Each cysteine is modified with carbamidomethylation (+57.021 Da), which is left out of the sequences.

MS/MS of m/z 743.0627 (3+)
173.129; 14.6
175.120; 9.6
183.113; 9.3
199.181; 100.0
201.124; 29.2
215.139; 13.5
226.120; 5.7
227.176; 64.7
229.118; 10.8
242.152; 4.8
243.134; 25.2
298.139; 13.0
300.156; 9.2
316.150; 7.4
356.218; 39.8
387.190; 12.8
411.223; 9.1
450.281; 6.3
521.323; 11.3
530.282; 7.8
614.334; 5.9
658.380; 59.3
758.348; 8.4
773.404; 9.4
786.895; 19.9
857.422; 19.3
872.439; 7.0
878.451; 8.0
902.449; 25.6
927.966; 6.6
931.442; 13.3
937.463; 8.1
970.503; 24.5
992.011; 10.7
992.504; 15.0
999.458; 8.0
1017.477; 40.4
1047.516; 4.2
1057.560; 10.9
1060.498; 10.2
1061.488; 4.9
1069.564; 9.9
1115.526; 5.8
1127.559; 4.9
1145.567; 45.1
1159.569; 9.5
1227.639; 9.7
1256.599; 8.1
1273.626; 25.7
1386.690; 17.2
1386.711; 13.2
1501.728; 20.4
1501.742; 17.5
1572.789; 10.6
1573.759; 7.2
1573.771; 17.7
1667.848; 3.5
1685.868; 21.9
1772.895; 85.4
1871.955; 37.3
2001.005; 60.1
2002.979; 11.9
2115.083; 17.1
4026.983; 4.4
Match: ILEVSLADLQKDEDHAFRK, 99%
Chemical formula: C98H159N27O32; Calculated mass: 2226.1644 Da; Mass error: +0.8 ppm; Source protein: Small ribosomal subunit protein eS1 (RPS1, A0A2J8EEL9); Location: 65-83; Order not fixed by the main ion series: F17-K19
Peak labels:
  450.281 y3
  521.323 y4
  658.380 y5
  773.404 y6
  902.449 y7
  1017.477 y8
  1145.567 y9
  1273.626 y10
  1386.711 y11
  1501.742 y12
  1572.789 y13
  786.895 y13++
  1685.868 y14
  1772.895 y15
  1871.955 y16
  2001.005 y17
  1057.560 y18++
  227.176 b2
  356.218 b3
  999.458 y8-H2O
  1127.559 y9-H2O
  1256.599 y10-NH3
  1667.848 y14-H2O
  878.451 y15-NH3++
  927.966 y16-NH3++
  992.011 y17-H2O++
  992.504 y17-NH3++
  199.181 a2
  173.129 int SL-CO
  183.113 int SL-H2O
  201.124 int SL
  215.139 int LE-CO
  229.118 int EV
  242.152 int LQ
  243.134 int LE
  298.139 int EVS-H2O
  300.156 int LAD
  316.150 int EVS
  387.190 int SLAD

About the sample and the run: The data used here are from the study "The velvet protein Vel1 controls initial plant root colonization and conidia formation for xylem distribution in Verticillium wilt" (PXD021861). The sample under study is from Verticillium dahliae JR2. The sample: strain: JR2; material: mycelium; medium: potato dextrose medium; time: 72 h growth; extract: GFP-Trap affinity pull-down. Digestion of the proteins employed trypsin. Spectra from Q Exactive HF. The peak lists were processed by MaxQuant, which moves fragments of known charge to their 1+ m/z.